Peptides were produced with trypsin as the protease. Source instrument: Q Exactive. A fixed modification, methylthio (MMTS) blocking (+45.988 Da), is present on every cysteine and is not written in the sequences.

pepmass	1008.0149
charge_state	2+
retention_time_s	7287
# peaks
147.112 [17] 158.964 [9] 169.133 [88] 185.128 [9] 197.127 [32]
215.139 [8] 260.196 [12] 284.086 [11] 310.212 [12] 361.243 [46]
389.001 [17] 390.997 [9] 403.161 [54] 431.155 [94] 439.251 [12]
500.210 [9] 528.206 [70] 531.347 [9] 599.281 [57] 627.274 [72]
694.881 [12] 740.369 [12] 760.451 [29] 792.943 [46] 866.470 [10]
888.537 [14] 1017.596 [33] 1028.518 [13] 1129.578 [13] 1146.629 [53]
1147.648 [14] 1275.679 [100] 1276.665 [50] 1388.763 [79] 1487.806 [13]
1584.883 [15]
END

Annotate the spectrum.
- y1, 147.112
- internal PV-CO, 169.133
- internal PV, 197.127
- internal TL, 215.139
- y2, 260.196
- b3, 284.086
- internal PVI, 310.212
- y3, 361.243
- a4, 403.161
- b4, 431.155
- internal PVIE, 439.251
- a5, 500.210
- b5, 528.206
- y5, 531.347
- a6, 599.281
- b6, 627.274
- y12++, 694.881
- y7, 760.451
- y14++, 792.943
- y15++, 866.470
- y8, 888.537
- y9, 1017.596
- y10, 1146.629
- y11, 1275.679
- y12, 1388.763
- y13, 1487.806
- y14, 1584.883

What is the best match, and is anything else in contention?
1. [Gln->pyro-Glu]-QGDFPVIEEEKTQAVTLK (0.90)

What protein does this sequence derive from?
Peptide transporter PTR2 (PTR2, P32901), residues 17 to 34.

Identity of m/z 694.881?
The ion observed at m/z 694.881 is y12++. It represents the last 12 residues (IEEEKTQAVTLK), charge 2+.

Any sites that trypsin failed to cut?
1 missed, following K11.

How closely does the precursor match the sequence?
With a calculated m/z of 1008.0202, the error comes to -5.3 ppm.